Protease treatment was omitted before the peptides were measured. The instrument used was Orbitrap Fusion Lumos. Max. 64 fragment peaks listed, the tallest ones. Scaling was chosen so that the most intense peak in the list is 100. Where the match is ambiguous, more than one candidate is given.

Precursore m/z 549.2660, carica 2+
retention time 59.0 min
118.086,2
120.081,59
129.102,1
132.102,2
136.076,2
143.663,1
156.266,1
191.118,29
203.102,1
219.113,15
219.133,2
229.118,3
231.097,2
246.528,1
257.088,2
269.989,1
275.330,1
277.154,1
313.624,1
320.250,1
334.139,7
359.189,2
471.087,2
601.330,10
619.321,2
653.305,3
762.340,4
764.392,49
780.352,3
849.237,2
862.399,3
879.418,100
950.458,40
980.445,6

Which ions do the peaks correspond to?
118.086 -> y1 +V; 601.330 -> y5; 764.392 -> y6 +Y; 879.418 -> y7 +D; 950.458 -> y8 +A; 219.113 -> b2 +FA; 334.139 -> b3 +D; 653.305 -> b5 +YR; 980.445 -> b8 +PTE; 229.118 -> y2-H2O; 862.399 -> y7-NH3; 191.118 -> a2; 203.102 -> int(TE-CO); 231.097 -> int(TE); 120.081 -> immonium F; 136.076 -> immonium Y

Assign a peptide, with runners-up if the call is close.
- FADYRPTEV, secure, 99%

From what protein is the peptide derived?
Dihydrolipoyllysine-residue acetyltransferase component of pyruvate dehydrogenase complex, mitochondrial (DLAT, P10515), residues 303 to 311.